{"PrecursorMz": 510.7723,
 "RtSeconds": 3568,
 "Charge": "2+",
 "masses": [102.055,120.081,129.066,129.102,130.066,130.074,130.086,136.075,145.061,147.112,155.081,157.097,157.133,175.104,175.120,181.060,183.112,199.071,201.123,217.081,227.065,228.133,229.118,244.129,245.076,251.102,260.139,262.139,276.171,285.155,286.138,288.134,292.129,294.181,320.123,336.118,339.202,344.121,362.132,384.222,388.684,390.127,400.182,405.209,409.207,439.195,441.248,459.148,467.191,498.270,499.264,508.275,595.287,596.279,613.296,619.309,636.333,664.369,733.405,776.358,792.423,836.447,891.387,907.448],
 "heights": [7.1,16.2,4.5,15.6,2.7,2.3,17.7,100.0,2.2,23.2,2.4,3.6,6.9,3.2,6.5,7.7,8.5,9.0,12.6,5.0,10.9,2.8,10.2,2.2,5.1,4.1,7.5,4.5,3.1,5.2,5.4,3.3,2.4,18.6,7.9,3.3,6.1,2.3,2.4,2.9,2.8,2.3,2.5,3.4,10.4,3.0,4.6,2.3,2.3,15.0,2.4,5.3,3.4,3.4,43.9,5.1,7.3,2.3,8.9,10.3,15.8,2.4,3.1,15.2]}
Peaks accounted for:
- 147.112: y1
- 130.086: y1-NH3
- 120.081: imm. F
- 792.423: y7
- 129.102: y1-H2O
- 907.448: y8
- 201.123: a2
- 409.207: y3
- 229.118: b2
- 636.333: y5
- 286.138: b3
- 508.275: y4
- 285.155: internal-GVQ
- 619.309: y5-NH3
- 262.139: y2
- 384.222: internal-GVQV
- 400.182: internal-DGVQ
- 244.129: y2-H2O
Ranking:
1. LDGVQVFDK (0.99)
Modifications: none
Elemental formula: C46H73N11O15
Error: +1.3 ppm
Bond coverage: 8 of 8
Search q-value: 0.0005
Neutral mass: 1019.530 Da
Order taken from the database: none

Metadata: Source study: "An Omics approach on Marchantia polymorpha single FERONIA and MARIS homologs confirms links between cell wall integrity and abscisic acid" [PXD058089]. The sample analysed here came from Marchantia polymorpha. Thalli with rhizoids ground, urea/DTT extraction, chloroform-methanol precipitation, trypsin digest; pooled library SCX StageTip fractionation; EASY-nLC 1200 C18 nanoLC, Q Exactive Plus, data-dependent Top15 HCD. Sample details: run type: fraction series; material: thallus with rhizoids; pooled conditions: Tak-1, Tak-2, Mpfer-1, Mpmri-1; extract: strong cation exchange fractionation; fraction: SCX fraction 5. Cleavage enzyme: trypsin. Fragmentation by HCD; spectra measured on Q Exactive Plus.